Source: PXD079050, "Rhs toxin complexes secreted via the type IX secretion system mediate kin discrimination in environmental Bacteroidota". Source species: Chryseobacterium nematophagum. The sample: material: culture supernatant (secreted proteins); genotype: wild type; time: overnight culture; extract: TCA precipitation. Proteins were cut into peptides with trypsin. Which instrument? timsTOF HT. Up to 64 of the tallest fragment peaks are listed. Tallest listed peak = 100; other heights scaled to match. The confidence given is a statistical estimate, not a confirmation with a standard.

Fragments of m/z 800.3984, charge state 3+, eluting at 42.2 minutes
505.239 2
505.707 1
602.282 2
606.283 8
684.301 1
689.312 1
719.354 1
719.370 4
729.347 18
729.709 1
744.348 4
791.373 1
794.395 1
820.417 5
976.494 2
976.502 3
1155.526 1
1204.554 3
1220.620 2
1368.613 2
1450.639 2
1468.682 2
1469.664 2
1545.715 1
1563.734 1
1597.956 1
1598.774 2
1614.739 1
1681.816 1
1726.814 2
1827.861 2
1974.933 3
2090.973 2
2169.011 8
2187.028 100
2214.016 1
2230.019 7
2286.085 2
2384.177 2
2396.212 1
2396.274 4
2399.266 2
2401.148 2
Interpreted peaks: {"505.239": "y4", "606.283": "y5", "719.370": "y6", "820.417": "y7", "1155.526": "y10", "1726.814": "y15", "1827.861": "y16", "1974.933": "y17", "2187.028": "y19", "2286.085": "y20", "2169.011": "y19-H2O", "794.395": "prec-H2O+++", "689.312": "internal PN[Deamidated]FTLD"}
Sequence: LVPN[Deamidated]FTLDKNTGDYTITDNTR - leaning / LVPNFTLDKNTGDYTITDNTR via the M+1 peak - doubtful
Measured neutral mass: 2398.173 Da